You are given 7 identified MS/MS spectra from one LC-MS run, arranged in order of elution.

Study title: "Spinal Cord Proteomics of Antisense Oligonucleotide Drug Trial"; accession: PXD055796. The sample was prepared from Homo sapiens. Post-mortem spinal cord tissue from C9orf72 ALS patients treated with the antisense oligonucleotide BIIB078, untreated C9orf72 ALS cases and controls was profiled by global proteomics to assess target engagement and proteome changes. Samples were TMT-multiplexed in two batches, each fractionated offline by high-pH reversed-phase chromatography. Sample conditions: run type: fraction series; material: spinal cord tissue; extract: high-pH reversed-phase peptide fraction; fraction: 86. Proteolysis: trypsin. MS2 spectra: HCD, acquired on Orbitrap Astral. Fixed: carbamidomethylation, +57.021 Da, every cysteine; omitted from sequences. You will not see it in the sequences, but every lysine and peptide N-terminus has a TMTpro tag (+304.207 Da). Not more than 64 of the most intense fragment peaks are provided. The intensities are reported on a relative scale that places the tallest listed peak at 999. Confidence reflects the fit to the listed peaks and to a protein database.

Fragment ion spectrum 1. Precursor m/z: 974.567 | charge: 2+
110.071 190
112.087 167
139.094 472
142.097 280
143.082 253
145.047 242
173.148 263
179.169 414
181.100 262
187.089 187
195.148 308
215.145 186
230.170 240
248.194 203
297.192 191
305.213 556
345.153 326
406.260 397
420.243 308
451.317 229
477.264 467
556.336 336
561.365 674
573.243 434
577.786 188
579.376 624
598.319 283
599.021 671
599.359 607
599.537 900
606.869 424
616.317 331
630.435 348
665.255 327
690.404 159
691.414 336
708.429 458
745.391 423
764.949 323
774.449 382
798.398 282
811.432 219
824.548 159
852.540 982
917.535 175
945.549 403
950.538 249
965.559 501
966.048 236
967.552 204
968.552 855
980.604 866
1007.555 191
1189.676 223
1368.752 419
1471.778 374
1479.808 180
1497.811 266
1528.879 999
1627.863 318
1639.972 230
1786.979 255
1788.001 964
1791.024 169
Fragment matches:
intact tag 305.213
b1 420.243
y1 451.317
y2-H2O 561.365
y2 579.376
y3-H2O 690.404
y3 708.429
y7 2+ 764.949
a2 824.548
b2 852.540
y5-H2O 950.538
parent-H2O 2+ 965.559
parent-NH3 2+ 966.048
y5 968.552
b3 980.604
b7-H2O 1479.808
b7 1497.811
y7 1528.879
Peptide call: DKQPYEQK [95%]
Explained intensity: 36%

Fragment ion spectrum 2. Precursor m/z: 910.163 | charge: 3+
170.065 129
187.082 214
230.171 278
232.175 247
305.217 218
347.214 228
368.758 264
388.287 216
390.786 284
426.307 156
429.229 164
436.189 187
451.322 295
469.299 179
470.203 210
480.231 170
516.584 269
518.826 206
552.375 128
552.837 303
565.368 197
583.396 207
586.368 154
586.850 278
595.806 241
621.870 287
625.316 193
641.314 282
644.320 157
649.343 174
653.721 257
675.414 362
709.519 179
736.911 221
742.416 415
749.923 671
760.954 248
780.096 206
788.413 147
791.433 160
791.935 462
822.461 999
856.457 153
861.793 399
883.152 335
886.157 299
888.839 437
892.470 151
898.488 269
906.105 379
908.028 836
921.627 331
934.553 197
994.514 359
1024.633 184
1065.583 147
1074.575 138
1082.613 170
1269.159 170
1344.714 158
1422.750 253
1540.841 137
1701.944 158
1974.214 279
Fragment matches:
y3 2+ 347.214
y1 451.322
b3 2+ 469.299
y2 565.368
b6 2+ 621.870
y3-H2O 675.414
a1 709.519
y4 822.461
b4 1024.633
y6-NH3 1065.583
y6 1082.613
y9-CH4SO 1422.750
Peptide call: KAESFAQEM[Oxidation]FIEQNK [99%]
Explained intensity: 21%

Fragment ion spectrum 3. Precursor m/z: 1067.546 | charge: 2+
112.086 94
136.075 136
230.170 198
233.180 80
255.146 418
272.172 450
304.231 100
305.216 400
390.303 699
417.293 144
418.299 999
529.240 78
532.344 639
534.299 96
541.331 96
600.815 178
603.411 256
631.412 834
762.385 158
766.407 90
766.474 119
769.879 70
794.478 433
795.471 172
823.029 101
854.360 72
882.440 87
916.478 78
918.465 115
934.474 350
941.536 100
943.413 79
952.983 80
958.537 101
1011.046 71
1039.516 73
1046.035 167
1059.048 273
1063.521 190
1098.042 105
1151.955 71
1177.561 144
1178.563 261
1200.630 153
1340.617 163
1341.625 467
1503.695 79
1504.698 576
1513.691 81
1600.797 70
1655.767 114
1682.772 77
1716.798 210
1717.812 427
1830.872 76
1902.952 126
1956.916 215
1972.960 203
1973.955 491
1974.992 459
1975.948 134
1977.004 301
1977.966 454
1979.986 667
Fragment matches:
immonium R-NH3 112.086
immonium Y 136.075
y2-NH3 255.146
y2 272.172
intact tag 305.216
a1 390.303
b1 418.299
b2 532.344
y4 534.299
a3 603.411
b3 631.412
y7 762.385
b4 794.478
y9-H2O 916.478
y9 934.474
parent-NH3 2+ 1059.048
y10 1063.521
y11 1177.561
b7 1200.630
y12 1340.617
y13 1503.695
b12 1600.797
y15 1716.798
y15 iso1 1717.812
Peptide call: INVYYNEATGGNYVPR [99%]
Explained intensity: 52%

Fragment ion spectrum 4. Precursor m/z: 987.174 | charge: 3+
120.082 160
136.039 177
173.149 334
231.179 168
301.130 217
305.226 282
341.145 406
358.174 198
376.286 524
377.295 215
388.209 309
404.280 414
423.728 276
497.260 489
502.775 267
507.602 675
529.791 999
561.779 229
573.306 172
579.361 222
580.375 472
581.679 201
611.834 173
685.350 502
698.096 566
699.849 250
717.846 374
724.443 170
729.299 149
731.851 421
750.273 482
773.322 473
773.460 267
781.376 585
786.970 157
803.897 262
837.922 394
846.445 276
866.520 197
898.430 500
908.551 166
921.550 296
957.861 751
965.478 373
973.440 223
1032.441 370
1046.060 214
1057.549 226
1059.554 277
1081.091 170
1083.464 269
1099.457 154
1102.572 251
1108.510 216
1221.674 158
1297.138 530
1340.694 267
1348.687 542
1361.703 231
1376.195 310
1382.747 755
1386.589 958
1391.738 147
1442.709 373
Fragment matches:
immonium F 120.082
a1 376.286
b1 404.280
b5 2+ 423.728
b6 2+ 497.260
b7 2+ 561.779
b10 2+ 731.851
b5 846.445
y5 921.550
y14 2+ 1057.549
y7 1221.674
Peptide call: VAM[Oxidation]SHFEPNEYIHYDLLEK [90%]
Explained intensity: 16%

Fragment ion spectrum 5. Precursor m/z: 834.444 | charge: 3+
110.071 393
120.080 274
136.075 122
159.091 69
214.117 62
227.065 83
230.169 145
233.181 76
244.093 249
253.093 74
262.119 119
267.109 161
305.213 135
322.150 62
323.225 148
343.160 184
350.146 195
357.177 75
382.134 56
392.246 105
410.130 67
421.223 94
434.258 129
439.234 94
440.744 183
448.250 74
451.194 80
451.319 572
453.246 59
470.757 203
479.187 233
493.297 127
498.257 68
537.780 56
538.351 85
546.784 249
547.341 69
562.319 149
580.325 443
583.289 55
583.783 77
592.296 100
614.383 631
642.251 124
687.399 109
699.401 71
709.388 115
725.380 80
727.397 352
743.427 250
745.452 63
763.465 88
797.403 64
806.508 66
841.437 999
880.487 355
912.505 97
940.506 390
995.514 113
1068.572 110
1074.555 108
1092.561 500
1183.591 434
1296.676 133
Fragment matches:
immonium H 110.071
immonium F 120.080
immonium Y 136.075
int(NV) 214.117
int(QD) 244.093
int(DH) 253.093
int(FN) 262.119
int(HE) 267.109
intact tag 305.213
int(VQD) 343.160
int(PDH) 350.146
int(QDL) 357.177
int(DHE) 382.134
b1 392.246
y4 2+ 440.744
y1 451.319
int(PDHE) 479.187
b2 493.297
y5 2+ 498.257
y6-H2O 2+ 537.780
y6 2+ 546.784
b3-H2O 562.319
b3 580.325
y2 614.383
int(PDHEY) 642.251
a4 699.401
b4-H2O 709.388
b4 727.397
y3 743.427
b5 841.437
y4 880.487
a6 912.505
b6 940.506
y5 995.514
b7 1068.572
y6-H2O 1074.555
y6 1092.561
b8 1183.591
b9 1296.676
Peptide call: STSFNVQDLLPDHEYK [99%]
Explained intensity: 80%

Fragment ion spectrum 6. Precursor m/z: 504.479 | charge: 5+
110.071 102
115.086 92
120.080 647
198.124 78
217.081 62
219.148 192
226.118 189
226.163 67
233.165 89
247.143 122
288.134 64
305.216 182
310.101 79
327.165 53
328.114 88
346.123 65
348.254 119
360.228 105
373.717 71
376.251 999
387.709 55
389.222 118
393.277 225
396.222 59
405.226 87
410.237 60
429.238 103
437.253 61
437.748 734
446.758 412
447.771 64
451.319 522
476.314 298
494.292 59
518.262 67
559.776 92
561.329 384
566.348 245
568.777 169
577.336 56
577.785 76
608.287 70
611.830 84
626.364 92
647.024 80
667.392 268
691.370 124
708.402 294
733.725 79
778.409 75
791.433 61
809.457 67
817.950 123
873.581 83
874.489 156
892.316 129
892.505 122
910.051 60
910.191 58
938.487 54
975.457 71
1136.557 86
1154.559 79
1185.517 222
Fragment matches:
immonium F 120.080
int(PQ-CO) 198.124
int(DT) 217.081
int(VF-CO) 219.148
int(PQ) 226.118
y1 2+ 226.163
int(VF) 247.143
intact tag 305.216
int(PQT) 327.165
int(TED-H2O) 328.114
int(TED) 346.123
a1 348.254
int(IVF) 360.228
b1 376.251
y4-H2O 2+ 389.222
y5-H2O 2+ 437.748
y5 2+ 446.758
y1 451.319
a2 476.314
y6-H2O 2+ 494.292
b3 561.329
y2 566.348
y8 2+ 626.364
y3 667.392
b4-NH3 691.370
b4 708.402
b5-H2O 791.433
b5 809.457
y5-H2O 874.489
y5 892.505
b6 938.487
b8-H2O 1136.557
b8 1154.559
Peptide call: AQGFTEDTIVFLPQTDK [99%]
Explained intensity: 72%

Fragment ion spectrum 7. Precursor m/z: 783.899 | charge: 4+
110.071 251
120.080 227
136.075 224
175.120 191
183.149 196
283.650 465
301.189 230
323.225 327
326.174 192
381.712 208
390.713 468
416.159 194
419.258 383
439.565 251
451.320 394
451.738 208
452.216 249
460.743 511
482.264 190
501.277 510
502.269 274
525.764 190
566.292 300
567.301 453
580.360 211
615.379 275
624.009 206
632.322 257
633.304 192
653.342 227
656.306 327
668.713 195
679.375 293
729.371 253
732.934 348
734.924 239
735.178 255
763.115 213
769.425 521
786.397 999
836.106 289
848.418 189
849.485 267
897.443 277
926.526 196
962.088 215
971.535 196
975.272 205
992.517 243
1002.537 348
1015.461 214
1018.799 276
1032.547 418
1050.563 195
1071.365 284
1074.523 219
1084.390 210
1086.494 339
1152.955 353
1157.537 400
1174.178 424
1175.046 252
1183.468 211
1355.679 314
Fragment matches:
y1 175.120
int(PLD) 326.174
b1 419.258
y4 501.277
b2 566.292
b3-CH4SO 615.379
y5 632.322
int(PLDGCI) 656.306
b3 679.375
y6 729.371
y7 786.397
b7-NH3 992.517
y9 1015.461
y10 1086.494
y11 1157.537
y13 1355.679
Peptide call: NM[Oxidation]ITGTAPLDGCILVVAANDGPMPQTR [90%]
Explained intensity: 29%